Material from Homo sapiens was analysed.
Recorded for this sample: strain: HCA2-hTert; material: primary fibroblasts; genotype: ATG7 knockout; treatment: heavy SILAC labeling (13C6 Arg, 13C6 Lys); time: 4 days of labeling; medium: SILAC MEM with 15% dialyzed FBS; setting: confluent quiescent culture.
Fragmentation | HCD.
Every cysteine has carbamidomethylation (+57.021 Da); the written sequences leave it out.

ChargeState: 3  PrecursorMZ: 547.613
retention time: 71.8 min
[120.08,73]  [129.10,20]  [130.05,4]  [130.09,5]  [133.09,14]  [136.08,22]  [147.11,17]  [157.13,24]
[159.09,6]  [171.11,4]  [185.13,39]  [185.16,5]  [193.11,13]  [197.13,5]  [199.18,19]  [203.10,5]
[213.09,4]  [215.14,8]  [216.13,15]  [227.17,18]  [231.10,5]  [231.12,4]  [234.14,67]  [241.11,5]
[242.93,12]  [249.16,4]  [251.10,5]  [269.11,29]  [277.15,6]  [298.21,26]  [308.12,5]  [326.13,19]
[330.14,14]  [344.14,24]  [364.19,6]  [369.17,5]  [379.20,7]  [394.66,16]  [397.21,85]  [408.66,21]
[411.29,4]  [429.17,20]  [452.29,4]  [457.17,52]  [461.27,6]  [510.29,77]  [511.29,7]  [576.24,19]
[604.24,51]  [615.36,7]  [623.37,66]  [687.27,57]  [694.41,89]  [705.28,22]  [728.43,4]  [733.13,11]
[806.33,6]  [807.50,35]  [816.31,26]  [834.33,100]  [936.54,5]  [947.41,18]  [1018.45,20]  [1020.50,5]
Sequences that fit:
* HMGMFTELAILYSK | 0.99
Calculated mass: 1639.8102 Da | Observed mass: 1639.817 Da
Explained peaks: 147.11 (y1), 234.14 (y2), 397.21 (y3), 510.29 (y4), 623.37 (y5), 694.41 (y6), 807.50 (y7), 936.54 (y8), 269.11 (b2), 326.13 (b3), 457.17 (b4), 604.24 (b5), 705.28 (b6), 834.33 (b7), 947.41 (b8), 1018.45 (b9), 129.10 (y1-H2O), 130.09 (y1-NH3), 216.13 (y2-H2O), 379.20 (y3-H2O), 308.12 (b3-H2O), 687.27 (b6-H2O), 344.14 (b6-H2O++), 816.31 (b7-H2O), 408.66 (b7-H2O++), 241.11 (a2), 429.17 (a4), 576.24 (a5), 806.33 (a7), 157.13 (int(LA-CO)), 185.13 (int(LA)), 199.18 (int(IL-CO)), 203.10 (int(TE-CO)), 213.09 (int(TE-H2O)), 227.17 (int(IL)), 231.10 (int(TE)), 249.16 (int(LY-CO)), 251.10 (int(YS)), 277.15 (int(LY)), 298.21 (int(LAI)), 364.19 (int(LYS)), 461.27 (int(AILY)), 120.08 (imm(F)), 136.08 (imm(Y))